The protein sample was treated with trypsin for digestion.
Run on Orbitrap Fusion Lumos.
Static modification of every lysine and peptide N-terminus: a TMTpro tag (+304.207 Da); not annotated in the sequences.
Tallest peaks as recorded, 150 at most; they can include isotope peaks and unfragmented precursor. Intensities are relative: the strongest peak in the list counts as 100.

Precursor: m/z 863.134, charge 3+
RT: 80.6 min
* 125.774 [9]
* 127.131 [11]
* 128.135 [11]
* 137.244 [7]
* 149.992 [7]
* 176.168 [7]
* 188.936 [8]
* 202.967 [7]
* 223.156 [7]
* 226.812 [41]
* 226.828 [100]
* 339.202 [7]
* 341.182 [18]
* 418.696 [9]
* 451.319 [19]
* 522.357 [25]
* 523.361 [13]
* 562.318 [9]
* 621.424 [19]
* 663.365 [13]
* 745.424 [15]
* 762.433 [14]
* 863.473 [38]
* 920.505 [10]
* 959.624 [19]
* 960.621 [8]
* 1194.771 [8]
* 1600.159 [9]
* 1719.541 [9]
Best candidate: EGATVTGLDM[+15.9949]GFEPLQVAK
Match confidence: 90%
Explained intensity: 37%; Observed mass: 2586.380 Da; Order not shown by the fragments: E1-A3, T6-G7, L8-E13, P14-Q16
Peaks accounted for: 522.357 y(2), 621.424 y(3), 959.624 y(6), 451.319 y(1), 762.433 b(5), 663.365 b(4), 523.361 y(2) M+1, 127.131 reporter, 128.135 reporter, 920.505 b(7), 562.318 b(3), 960.621 y(6) M+1, 339.202 internal-PLQ